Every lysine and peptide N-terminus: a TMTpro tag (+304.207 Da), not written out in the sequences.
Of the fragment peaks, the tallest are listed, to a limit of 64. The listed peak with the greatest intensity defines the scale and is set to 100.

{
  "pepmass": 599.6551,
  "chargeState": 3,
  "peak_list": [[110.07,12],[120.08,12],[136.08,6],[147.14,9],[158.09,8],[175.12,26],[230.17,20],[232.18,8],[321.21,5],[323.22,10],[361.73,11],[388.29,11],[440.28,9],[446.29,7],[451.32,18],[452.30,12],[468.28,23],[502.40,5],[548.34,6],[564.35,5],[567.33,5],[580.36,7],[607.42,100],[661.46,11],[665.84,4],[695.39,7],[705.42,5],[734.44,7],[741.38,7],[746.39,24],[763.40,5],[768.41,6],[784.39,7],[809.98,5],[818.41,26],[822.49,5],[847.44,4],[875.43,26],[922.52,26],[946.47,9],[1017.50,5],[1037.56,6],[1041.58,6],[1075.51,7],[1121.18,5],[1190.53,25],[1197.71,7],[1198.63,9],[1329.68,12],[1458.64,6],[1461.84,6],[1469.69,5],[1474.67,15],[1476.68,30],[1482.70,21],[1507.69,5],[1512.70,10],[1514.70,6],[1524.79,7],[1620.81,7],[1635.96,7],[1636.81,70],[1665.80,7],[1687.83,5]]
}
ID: YMFEAEDKR [very high, 99%]
Formula: C68[13C]14H127N15[15N]4O23S | Cleavages seen: 8 of 8 | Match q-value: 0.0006 | From protein: Titin (Ttn, A2ASS6) | Residues: 13698-13706 | Neutral mass: 1795.943 Da | Order not fixed by the main ion series: none
Fragment matches: 607.42 = y2; 175.12 = y1; 922.52 = y5; 875.43 = b4; 1190.53 = b7; 746.39 = b3; 468.28 = b1; 120.08 = F immonium; 1329.68 = y8; 361.73 = y3++; 1198.63 = y7; 946.47 = b5; 440.28 = a1; 158.09 = y1-NH3; 1075.51 = b6; 548.34 = int(DK); 136.08 = Y immonium; 705.42 = y3-NH3; 847.44 = a4

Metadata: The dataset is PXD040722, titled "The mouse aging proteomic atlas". The specimen is from Mus musculus. Experimental condition: strain: C57BL/6J; genotype: wild type; mixed in run: ages 6, 15, 24 and 30 months. The protein sample was treated with trypsin for digestion. Spectrometer: Orbitrap Fusion Lumos.